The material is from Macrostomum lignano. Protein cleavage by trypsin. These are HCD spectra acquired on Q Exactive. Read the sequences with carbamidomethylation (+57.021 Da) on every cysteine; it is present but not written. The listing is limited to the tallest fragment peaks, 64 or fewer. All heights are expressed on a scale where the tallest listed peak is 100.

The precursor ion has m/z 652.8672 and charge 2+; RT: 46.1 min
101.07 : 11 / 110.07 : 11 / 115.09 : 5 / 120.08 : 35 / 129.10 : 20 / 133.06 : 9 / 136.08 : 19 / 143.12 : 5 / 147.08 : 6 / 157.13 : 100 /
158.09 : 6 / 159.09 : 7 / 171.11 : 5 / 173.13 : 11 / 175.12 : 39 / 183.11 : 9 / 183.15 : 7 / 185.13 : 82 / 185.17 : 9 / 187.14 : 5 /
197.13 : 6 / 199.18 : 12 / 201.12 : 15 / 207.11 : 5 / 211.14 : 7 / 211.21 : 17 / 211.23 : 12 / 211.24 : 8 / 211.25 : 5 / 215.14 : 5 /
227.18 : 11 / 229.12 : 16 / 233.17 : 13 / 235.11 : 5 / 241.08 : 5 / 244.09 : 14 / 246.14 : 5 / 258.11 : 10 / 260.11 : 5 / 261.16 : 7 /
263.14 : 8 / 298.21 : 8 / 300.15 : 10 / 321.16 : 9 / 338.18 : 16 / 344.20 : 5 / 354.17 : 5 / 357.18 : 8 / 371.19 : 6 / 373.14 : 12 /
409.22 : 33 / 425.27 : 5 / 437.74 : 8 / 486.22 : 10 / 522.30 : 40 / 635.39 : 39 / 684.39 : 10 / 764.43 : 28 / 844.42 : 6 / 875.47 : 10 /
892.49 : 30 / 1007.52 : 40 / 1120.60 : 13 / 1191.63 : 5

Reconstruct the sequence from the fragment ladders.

The precursor ion at m/z 652.8672 carries charge 2+, so its neutral mass is 1303.720 Da.

y ladder as read from the C-terminus, with water plus a proton (19.018) as the base:
y1 175.12: +156.10 = R
y2 338.18: +163.06 = Y
y3 409.22: +71.04 = A
y4 522.30: +113.08 = L/I
y5 635.39: +113.09 = L/I
y6 764.43: +129.04 = E
y7 892.49: +128.06 = Q
y8 1007.52: +115.03 = D
y9 1120.60: +113.08 = L/I
y10 1191.63: +71.03 = A
From the last y ion up to MH+: 113.10 = L/I

b ladder, read from the N-terminal end, beginning with a proton (1.007):
b2 185.13: +184.12 = a gap consistent with A + L/I
b3 298.21: +113.08 = L/I

Peptide matched to the spectrum: LALDQEILAYR, computed mass 1303.714 Da. Telling L from I takes more than these masses.

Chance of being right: 0.99
Labelled peaks: {"157.13": "a2", "185.13": "b2", "1007.52": "y8", "522.30": "y4", "635.39": "y5", "175.12": "y1", "409.22": "y3", "892.49": "y7", "764.43": "y6", "136.08": "imm. Y", "338.18": "y2", "229.12": "int. LD", "201.12": "int. LD-CO", "244.09": "int. DQ", "1120.60": "y9", "373.14": "int. DQE", "199.18": "int. IL-CO", "101.07": "imm. Q", "227.18": "int. IL", "875.47": "y7-NH3", "486.22": "int. LDQE", "300.15": "int. ALD", "258.11": "int. QE", "321.16": "y2-NH3", "437.74": "y7-H2O 2+", "298.21": "b3", "357.18": "int. LDQ", "158.09": "y1-NH3", "371.19": "int. QEI", "235.11": "int. AY", "1191.63": "y10", "207.11": "int. AY-CO"}